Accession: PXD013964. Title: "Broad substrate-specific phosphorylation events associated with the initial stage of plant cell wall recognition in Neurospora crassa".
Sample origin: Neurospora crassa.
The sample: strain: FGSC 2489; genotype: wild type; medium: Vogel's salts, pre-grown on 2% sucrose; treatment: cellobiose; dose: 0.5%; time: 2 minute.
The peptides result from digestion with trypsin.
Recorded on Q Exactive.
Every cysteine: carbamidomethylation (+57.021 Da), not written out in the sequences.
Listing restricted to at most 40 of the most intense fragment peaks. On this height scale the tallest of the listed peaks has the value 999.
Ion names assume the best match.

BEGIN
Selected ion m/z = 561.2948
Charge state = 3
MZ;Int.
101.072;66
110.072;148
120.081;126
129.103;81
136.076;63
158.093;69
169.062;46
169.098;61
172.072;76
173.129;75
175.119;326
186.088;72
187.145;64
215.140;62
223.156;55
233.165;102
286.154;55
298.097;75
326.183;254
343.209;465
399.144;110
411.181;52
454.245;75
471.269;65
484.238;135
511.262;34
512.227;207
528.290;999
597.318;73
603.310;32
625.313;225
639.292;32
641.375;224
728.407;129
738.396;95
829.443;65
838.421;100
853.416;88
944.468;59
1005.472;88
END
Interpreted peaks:
y(1) 175.119
y(3) 343.209
y(4) 471.269
y(5) 528.290
y(6) 641.375
y(7) 728.407
y(8) 829.443
y(9) 944.468
b(2) 215.140
b(4) 512.227
b(5) 625.313
b(6) 738.396
b(7) 853.416
y(1)-NH3 158.093
y(3)-NH3 326.183
y(4)-NH3 454.245
y(5)-NH3 511.262
a(2) 187.145
a(5) 597.318
internal PA 169.098
internal GQ 186.088
internal CH 298.097
internal TCH 399.144
internal CHI 411.181
imm(Q) 101.072
imm(H) 110.072
Putative peptide: ITCHILDTSLGQPAR (firm)
Calculated mass: 1680.8617 Da
Precursor error: +0.5 ppm
Intensity explained: 80%
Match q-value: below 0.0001
Measured neutral mass: 1680.863 Da
Order not shown by the fragments: I1-T2, C3-H4, P13-A14